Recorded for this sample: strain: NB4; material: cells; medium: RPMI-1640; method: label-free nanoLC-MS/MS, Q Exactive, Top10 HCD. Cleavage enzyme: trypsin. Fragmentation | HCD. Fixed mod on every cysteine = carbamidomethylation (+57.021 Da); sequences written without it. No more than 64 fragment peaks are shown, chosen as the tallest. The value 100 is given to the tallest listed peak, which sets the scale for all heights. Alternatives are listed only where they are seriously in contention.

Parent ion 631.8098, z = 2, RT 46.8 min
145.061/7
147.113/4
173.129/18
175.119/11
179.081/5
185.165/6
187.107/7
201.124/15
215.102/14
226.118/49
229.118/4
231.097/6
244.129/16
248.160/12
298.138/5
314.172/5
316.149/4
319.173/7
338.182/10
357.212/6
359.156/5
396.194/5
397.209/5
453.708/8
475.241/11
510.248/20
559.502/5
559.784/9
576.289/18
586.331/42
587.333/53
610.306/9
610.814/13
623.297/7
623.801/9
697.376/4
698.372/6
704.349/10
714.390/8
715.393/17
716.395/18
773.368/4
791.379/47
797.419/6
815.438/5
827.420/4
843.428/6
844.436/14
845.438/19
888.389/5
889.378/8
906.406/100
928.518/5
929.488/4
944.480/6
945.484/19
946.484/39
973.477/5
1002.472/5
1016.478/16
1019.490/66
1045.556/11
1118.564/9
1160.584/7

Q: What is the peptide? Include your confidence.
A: (+43.01)-TVIDSQTHYR
Confidence in the match: 99%

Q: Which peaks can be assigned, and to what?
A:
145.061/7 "b1"
147.113/4 "n/a"
173.129/18 "n/a"
175.119/11 "y1"
179.081/5 "n/a"
185.165/6 "n/a"
187.107/7 "n/a"
201.124/15 "int. ID-28"
215.102/14 "n/a"
226.118/49 "b2-18"
229.118/4 "int. ID"
231.097/6 "n/a"
244.129/16 "b2"
248.160/12 "n/a"
298.138/5 "int. IDS-18"
314.172/5 "n/a"
316.149/4 "int. IDS"
319.173/7 "n/a"
338.182/10 "y2"
357.212/6 "b3"
359.156/5 "n/a"
396.194/5 "y6(2+)"
397.209/5 "n/a"
453.708/8 "y7(2+)"
475.241/11 "y3"
510.248/20 "y8(2+)"
559.502/5 "n/a"
559.784/9 "y9(2+)"
576.289/18 "y4"
586.331/42 "n/a"
587.333/53 "n/a"
610.306/9 "n/a"
610.814/13 "n/a"
623.297/7 "parent-17(2+)"
623.801/9 "parent-17(2+)+i"
697.376/4 "n/a"
698.372/6 "n/a"
704.349/10 "y5"
714.390/8 "n/a"
715.393/17 "n/a"
716.395/18 "n/a"
773.368/4 "y6-18"
791.379/47 "y6"
797.419/6 "n/a"
815.438/5 "n/a"
827.420/4 "n/a"
843.428/6 "n/a"
844.436/14 "n/a"
845.438/19 "n/a"
888.389/5 "y7-18"
889.378/8 "y7-17"
906.406/100 "y7"
928.518/5 "n/a"
929.488/4 "n/a"
944.480/6 "n/a"
945.484/19 "n/a"
946.484/39 "n/a"
973.477/5 "n/a"
1002.472/5 "y8-17"
1016.478/16 "n/a"
1019.490/66 "y8"
1045.556/11 "n/a"
1118.564/9 "y9"
1160.584/7 "n/a"

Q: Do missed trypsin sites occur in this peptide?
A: There are none.

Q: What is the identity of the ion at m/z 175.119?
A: m/z 175.119 represents y1, namely the last residue (R), charge 1+.

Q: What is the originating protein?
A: Transmembrane emp24 domain-containing protein 3 (TMED3, Q9Y3Q3), residues 153 to 162.

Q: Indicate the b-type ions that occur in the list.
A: b1, b2 and b3.